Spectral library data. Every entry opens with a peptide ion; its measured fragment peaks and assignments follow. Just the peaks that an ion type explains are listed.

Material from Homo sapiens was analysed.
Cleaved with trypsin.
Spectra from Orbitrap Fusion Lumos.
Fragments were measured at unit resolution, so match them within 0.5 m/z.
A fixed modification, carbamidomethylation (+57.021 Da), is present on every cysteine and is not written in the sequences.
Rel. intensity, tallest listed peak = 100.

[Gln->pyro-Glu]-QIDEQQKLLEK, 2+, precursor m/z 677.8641
129.2=78 <y(1)-H2O>
147.2=100 <y(1)>
197.2=47 <a(2)>
225.2=32 <b(2)>
258.2=88 <y(2)-H2O>
276.2=64 <y(2)>
340.2=43 <b(3)>
389.3=59 <y(3)>
469.3=25 <b(4)>
502.4=46 <y(4)>
597.3=39 <b(5)>
630.5=30 <y(5)>
669.1=43 <precursor-H2O²⁺>
725.3=30 <b(6)>
758.6=31 <y(6)>
966.6=60 <b(8)>
Confidence: very high, 99%

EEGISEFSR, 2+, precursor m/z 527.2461
102.1=6 <a(1)>
175.2=8 <y(1)>
231.2=18 <a(2)>
241.1=14 <b(2)-H2O>
245.2=3 <y(2)-NH3>
259.2=7 <b(2)>
262.2=7 <y(2)>
298.2=7 <b(3)-H2O>
316.2=7 <b(3)>
409.3=20 <y(3)>
498.3=5 <b(5)-H2O>
538.3=13 <y(4)>
539.4=4 <y(4) 13C>
607.4=5 <y(5)-H2O>
625.4=100 <y(5)>
626.3=34 <y(5) 13C>
738.5=6 <y(6)>
795.5=37 <y(7)>
796.5=17 <y(7) 13C>
Confidence: very high, 99%